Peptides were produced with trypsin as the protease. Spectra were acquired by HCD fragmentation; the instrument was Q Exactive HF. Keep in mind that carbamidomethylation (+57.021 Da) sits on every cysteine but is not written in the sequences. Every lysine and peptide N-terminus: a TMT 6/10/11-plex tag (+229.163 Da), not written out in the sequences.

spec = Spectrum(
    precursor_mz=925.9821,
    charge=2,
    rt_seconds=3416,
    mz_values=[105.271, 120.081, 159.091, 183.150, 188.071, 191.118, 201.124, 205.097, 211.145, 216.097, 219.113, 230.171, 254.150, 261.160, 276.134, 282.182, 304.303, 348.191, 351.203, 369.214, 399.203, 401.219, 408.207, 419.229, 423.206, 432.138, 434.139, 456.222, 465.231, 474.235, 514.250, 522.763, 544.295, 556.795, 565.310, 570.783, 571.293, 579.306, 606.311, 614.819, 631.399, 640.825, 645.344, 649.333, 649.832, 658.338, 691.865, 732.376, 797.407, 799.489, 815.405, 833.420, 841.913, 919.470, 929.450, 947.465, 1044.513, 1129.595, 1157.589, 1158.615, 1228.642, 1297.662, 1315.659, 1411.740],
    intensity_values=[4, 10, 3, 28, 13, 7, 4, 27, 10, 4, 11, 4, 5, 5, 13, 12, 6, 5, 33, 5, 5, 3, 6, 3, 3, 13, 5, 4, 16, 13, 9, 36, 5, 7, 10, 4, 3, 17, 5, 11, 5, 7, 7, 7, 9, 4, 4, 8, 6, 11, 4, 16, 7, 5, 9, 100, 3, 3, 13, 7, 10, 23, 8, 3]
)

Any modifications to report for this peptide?
No modification to report.

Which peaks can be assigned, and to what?
205.097: y(1) +W
276.134: y(2) +A
423.206: y(3) +F
544.295: b(3) +GQE
645.344: b(4) +T
732.376: b(5) +S
833.420: b(6) +T
947.465: b(7) +N
1044.513: b(8) +P
1157.589: b(9) +I
1228.642: b(10) +A
1315.659: b(11) +S
815.405: b(6)-H2O
929.450: b(7)-H2O
1297.662: b(11)-H2O
1411.740: b(12)-NH3
919.470: a(7)
183.150: PI-CO internal
191.118: FA-CO internal
201.124: SI internal
211.145: PI internal
216.097: TN internal
219.113: FA internal
261.160: IF internal
282.182: PIA internal
348.191: SIF internal
369.214: PIAS internal
419.229: ASIF internal
120.081: Imm-F
159.091: Imm-W
230.171: whole tag

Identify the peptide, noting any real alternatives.
1) GQETSTNPIASIFAW	0.99

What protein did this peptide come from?
Isocitrate dehydrogenase [NADP] cytoplasmic (Idh1, P41562), residues 322 to 336; it is shared, with other genes numbering 1.

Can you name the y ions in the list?
y1, y2 and y3.

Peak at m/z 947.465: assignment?
m/z 947.465 = b(7); the first 7 residues (GQETSTN), charge 1+.

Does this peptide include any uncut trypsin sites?
Zero.